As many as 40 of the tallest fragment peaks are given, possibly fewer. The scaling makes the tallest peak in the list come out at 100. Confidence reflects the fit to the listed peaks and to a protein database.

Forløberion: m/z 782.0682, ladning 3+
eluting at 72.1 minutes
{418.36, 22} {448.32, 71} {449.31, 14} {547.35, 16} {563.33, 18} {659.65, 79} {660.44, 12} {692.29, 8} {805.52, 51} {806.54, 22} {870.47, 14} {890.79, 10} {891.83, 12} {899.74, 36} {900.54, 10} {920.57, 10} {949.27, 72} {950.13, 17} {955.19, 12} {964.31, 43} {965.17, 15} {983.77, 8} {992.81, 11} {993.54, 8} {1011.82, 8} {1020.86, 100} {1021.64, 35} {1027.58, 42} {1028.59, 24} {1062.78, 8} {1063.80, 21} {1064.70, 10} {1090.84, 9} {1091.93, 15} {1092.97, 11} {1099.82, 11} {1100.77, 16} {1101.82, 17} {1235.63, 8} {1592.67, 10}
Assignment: (+304.21)-LESTYEIRQDIEDSVSR, almost certain
Molecular formula: C92[13C]7H162N27[15N]O37
Calculated monoisotopic mass: 2343.1861 Da
Mass error: -1.4 ppm
Order not shown by the fragments: S3-E6, I7-Q9, D10-I11, V15-R17
Ion assignments:
418.36	b1
448.32	y4
449.31	y4 13C
547.35	b2
563.33	y5
659.65	y11++
692.29	y6
805.52	y7 or y13++
870.47	a5
891.83	b12++
899.74	y15++
920.57	y8
949.27	b13++
955.19	y16-H2O++
964.31	y16++
983.77	b14-H2O++
992.81	b14++
1027.58	b6
1028.59	b6 13C

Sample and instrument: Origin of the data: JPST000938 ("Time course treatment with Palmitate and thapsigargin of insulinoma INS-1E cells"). This sample is of Rattus rattus origin. Recorded for this sample: material: INS-1E insulinoma cells; strain: INS-1E. Enzyme: trypsin. The peptide ions were fragmented by CID; the mass spectrometer was LTQ Orbitrap Velos. Fragment tolerance: 0.5 m/z.